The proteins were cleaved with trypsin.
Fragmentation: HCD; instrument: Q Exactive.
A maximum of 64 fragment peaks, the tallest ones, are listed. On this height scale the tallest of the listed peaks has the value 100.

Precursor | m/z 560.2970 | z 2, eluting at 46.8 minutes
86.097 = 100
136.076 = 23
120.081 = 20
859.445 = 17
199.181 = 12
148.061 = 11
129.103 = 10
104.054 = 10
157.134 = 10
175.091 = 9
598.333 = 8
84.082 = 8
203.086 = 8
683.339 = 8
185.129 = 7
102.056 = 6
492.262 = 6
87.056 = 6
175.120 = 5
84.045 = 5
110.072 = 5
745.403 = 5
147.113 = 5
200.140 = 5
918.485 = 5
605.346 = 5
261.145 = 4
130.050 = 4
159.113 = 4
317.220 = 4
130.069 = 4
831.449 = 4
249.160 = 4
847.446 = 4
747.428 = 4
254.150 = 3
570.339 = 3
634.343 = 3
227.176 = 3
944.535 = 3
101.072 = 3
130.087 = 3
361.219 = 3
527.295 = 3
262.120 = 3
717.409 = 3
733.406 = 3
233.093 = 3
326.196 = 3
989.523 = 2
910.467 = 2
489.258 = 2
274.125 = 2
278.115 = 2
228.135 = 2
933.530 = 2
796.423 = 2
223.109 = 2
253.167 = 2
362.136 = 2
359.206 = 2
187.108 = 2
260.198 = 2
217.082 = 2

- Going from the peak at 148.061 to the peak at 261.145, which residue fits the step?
  The gap amounts to 113.084; the matching residue is leucine or isoleucine (L/I) at residue mass 113.084.

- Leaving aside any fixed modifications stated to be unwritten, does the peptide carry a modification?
  None.

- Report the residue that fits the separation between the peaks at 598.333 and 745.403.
  The step is 147.070; phenylalanine (F) has residue mass 147.068 and matches it.

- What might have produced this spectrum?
  1) IREQAFNIE	99%

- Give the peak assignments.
  y1 +E at 148.061, y2 +I at 261.145, b4 at 527.295, b5 +A at 598.333, b6 +F at 745.403, b7 +N at 859.445, y1-H2O at 130.050, b2-NH3 at 253.167, a5 at 570.339, a6 at 717.409, a7 at 831.449, int NI-CO at 200.140, int NI at 228.135, int FN at 262.120, imm(E-H2O) at 84.045, imm(L/I) at 86.097, imm(N) at 87.056, imm(Q) at 101.072, imm(E) at 102.056, imm(F) at 120.081
Apparently also in the isolation window: MAANQLMSVR (2+, m/z 560.79): y1 at 175.120, b2 at 203.086, b3 at 274.125, y3 at 361.219, y4 at 492.262, y5 at 605.346, y6 at 733.406, y7 at 847.446, y8 at 918.485, y9 at 989.523